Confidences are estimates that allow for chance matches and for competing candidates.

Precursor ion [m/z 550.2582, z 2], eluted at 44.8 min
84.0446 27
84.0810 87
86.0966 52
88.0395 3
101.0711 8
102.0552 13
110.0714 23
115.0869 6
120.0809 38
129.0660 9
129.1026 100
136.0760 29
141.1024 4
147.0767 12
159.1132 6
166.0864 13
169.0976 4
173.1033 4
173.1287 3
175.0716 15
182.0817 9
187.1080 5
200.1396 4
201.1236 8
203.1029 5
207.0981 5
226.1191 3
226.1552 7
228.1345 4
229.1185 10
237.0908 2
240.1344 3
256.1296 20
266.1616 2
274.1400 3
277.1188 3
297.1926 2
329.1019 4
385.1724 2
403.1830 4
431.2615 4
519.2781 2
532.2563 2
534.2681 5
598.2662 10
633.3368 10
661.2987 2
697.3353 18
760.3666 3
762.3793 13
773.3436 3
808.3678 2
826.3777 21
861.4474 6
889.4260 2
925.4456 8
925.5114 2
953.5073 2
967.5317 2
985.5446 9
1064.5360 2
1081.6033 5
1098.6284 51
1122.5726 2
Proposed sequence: SSVEVRM(+15.99)EF (very high)
Elemental formula: C46H74N12O17S
Theoretical neutral mass: 1098.5016 Da
Precursor error: +0.3 ppm
Matched intensity: 33%
Cleavages seen: 5 of 8
Protein: Nuclear pore complex protein Nup93 (NUP93, Q8N1F7)
Species: Homo sapiens
Measured neutral mass: 1098.502 Da
Order not shown by the fragments: R6-E8
Matched peaks:
84.0446 27 E-H2O immonium
84.0810 87 ?
86.0966 52 ?
88.0395 3 ?
101.0711 8 ?
102.0552 13 E immonium
110.0714 23 ?
115.0869 6 ?
120.0809 38 F immonium
129.0660 9 ?
129.1026 100 ?
136.0760 29 ?
141.1024 4 ?
147.0767 12 a2
159.1132 6 ?
166.0864 13 y1
169.0976 4 ?
173.1033 4 ?
173.1287 3 ?
175.0716 15 b2
182.0817 9 ?
187.1080 5 ?
200.1396 4 ?
201.1236 8 ?
203.1029 5 ?
207.0981 5 ?
226.1191 3 ?
226.1552 7 ?
228.1345 4 ?
229.1185 10 ?
237.0908 2 ?
240.1344 3 ?
256.1296 20 b3-H2O
266.1616 2 ?
274.1400 3 b3
277.1188 3 y2-H2O
297.1926 2 ?
329.1019 4 ?
385.1724 2 b4-H2O
403.1830 4 b4
431.2615 4 ?
519.2781 2 ?
532.2563 2 EVRM(+15.99) internal
534.2681 5 y4-CH4SO
598.2662 10 y4
633.3368 10 y5-CH4SO
661.2987 2 ?
697.3353 18 y5
760.3666 3 ?
762.3793 13 y6-CH4SO
773.3436 3 ?
808.3678 2 y6-H2O
826.3777 21 y6
861.4474 6 y7-CH4SO
889.4260 2 ?
925.4456 8 y7
925.5114 2 ?
953.5073 2 ?
967.5317 2 ?
985.5446 9 ?
1064.5360 2 ?
1081.6033 5 ?
1098.6284 51 ?
1122.5726 2 ?

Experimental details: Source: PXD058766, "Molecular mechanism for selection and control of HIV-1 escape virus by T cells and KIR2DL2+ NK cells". The study's record names Homo sapiens and Human immunodeficiency virus 1. HLA class I-peptide complexes immunoprecipitated with W6/32 from infected cells, acid-eluted, RP-HPLC pre-fractionated into odd/even pools; nanoLC C18 60 min gradient, Q Exactive HF-X DDA, HCD. Recorded for this sample: strain: CD4.221-C*12:02; material: B lymphoblastoid cells; treatment: HIV-1 NL4-3 PolV472A infection; genotype: virus Pol V472A mutant; time: 3 days post infection; extract: HLA class I peptides (W6/32 immunoprecipitation); fraction: even fraction pool. Digestion: none; peptides measured without protease treatment.